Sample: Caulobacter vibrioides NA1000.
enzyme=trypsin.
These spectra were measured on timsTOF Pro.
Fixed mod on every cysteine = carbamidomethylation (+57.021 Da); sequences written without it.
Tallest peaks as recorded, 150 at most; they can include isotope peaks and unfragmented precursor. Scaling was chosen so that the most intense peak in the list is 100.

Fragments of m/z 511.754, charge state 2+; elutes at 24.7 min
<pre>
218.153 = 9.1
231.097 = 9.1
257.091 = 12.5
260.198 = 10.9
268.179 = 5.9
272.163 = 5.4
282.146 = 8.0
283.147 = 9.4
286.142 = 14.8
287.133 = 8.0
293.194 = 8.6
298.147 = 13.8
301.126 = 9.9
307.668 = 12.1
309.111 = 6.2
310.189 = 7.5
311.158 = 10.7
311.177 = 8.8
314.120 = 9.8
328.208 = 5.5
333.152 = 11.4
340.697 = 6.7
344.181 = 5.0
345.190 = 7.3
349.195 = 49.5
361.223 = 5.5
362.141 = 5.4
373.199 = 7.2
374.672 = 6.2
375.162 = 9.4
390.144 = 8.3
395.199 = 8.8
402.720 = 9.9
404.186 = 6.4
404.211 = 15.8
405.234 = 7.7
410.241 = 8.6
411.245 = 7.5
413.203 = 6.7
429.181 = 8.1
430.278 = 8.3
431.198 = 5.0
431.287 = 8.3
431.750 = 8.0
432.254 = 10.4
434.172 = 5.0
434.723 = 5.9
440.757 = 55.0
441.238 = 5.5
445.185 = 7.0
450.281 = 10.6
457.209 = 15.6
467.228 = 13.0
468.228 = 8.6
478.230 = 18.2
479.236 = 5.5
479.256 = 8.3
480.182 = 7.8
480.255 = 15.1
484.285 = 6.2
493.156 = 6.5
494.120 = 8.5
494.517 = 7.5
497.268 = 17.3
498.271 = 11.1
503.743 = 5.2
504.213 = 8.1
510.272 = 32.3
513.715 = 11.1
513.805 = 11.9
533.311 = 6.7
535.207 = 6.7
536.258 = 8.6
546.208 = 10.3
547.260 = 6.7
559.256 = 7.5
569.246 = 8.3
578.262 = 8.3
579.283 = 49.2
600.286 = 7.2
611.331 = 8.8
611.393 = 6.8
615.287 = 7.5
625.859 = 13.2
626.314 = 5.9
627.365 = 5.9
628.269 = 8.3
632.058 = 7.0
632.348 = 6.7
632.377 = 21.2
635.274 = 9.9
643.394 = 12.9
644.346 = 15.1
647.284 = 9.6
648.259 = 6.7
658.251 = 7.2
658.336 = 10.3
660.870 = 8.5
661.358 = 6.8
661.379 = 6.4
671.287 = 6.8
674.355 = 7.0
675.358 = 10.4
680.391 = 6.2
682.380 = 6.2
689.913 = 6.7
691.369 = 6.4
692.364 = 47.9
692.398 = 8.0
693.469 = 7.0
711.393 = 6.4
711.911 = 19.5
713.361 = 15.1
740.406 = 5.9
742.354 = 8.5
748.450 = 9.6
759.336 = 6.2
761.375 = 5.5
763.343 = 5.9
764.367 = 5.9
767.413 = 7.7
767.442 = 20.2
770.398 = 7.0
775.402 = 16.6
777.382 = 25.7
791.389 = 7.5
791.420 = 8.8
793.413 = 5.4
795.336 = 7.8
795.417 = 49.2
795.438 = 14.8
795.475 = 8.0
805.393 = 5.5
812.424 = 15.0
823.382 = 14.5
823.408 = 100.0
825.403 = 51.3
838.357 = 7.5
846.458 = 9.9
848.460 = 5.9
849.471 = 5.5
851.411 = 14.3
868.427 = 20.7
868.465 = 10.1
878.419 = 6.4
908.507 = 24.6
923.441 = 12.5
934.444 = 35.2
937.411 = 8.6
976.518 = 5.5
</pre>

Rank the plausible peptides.
AQMLTEMAK
Reliability: 99%

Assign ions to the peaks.
218.153: y2 +AK | 349.195: y3 +M | 478.230: y4 +E | 579.283: y5 +T | 692.364: y6 +L | 823.408: y7 +M | 674.355: y6-H2O | 805.393: y7-H2O | 934.444: y8-NH3 | 467.228: y8-H2O++ | 314.120: b3-NH3 | 344.181: internal-LTE | 362.141: internal-TEM | 479.236: y4 iso1